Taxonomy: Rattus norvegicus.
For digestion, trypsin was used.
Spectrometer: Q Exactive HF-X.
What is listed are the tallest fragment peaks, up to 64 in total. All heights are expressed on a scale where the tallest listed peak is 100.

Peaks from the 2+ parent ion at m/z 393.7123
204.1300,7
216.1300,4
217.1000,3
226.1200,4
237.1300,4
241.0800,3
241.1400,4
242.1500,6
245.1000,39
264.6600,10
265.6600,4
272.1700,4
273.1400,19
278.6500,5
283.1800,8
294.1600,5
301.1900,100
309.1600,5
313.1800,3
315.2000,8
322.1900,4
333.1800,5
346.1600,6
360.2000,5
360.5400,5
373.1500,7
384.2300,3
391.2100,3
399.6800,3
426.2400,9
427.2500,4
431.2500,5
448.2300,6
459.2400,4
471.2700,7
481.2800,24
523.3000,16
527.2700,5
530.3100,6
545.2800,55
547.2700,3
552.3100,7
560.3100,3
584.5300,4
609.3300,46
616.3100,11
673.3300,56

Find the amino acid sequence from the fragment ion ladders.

Taking the precursor at m/z 393.7123 with its charge of 2+, we get a neutral mass of 785.410 Da.

y series, C-terminal residue first, counted from water plus a proton (19.018):
y? 301.1900: +282.1722 = an unassigned stretch
y? 448.2300: +147.0400 = M(+15.99)
y? 545.2800: +97.0500 = P
y? 616.3100: +71.0300 = A
y? 673.3300: +57.0200 = G
MH+ minus the last y ion: 113.09 = L/I

These steps get as far as LGAPM[+15.9949](282.1722 Da), leaving the gaps open. Read L as L or I.

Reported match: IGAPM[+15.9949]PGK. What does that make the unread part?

282.1722 = PGK (calculated 282.169)
The peptide's calculated mass is 785.411 Da.

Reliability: 0.90
What each peak is: 301.1900 (y3); 673.3300 (y7); 545.2800 (y5); 481.2800 (y5-CH4SO); 273.1400 (y5++); 616.3100 (y6); 552.3100 (y6-CH4SO); 242.1500 (b3); 448.2300 (y4); 226.1200 (int GAP); 241.1400 (y5-CH4SO++)